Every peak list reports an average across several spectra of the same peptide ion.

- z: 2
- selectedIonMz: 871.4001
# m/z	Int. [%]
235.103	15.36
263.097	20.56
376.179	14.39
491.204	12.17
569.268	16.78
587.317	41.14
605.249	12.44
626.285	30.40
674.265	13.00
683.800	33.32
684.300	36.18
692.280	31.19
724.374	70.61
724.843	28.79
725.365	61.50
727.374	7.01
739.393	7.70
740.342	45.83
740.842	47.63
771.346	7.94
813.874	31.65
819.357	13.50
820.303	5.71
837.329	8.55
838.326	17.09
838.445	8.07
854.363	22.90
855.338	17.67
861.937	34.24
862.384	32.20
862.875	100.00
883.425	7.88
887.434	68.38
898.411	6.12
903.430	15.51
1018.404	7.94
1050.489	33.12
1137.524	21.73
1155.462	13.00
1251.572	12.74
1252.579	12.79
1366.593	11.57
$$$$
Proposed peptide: DFLDNSYYHNNLAR
Confidence: 99%
Modified residues: none
Chemical formula: C77H108N22O25
Theoretical neutral mass: 1740.7856 Da
Bond coverage: 9 of 13
Ions assigned:
mz,ion
587.317,y5
724.374,y6
887.434,y7
1050.489,y8
1137.524,y9
569.268,y9++
1251.572,y10
626.285,y10++
1366.593,y11
683.800,y11++
740.342,y12++
813.874,y13++
263.097,b2
376.179,b3
491.204,b4
605.249,b5
692.280,b6
855.338,b7
1018.404,b8
1155.462,b9
674.265,b6-H2O
837.329,b7-H2O
838.326,b7-NH3
235.103,a2
862.384,prec-H2O++
862.875,prec-NH3++
684.300,y11++ isotope
725.365,y6 isotope
740.842,y12++ isotope
1252.579,y10 isotope

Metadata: Origin (species): Zea mays. These are CID spectra.